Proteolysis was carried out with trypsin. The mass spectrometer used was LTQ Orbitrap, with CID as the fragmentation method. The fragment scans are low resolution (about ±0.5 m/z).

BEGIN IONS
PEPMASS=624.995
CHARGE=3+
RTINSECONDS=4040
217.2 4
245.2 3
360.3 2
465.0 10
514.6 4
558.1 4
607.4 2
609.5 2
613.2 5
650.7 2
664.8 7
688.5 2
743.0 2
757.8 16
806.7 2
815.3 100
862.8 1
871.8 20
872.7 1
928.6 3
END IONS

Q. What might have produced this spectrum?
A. MLDWNVSVPKDSVQVR
Conf.: confident

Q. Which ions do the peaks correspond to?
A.
928.6 y8
465.0 y8^2
514.6 y9^2
558.1 y10^2
607.4 y11^2
664.8 y12^2
757.8 y13^2
815.3 y14^2
871.8 y15^2
245.2 b2
360.3 b3
217.2 a2

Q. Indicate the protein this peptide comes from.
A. BON domain-containing protein (E0H31_09495, A0A8G2J230, Rhizobium leguminosarum), residues 88 to 103.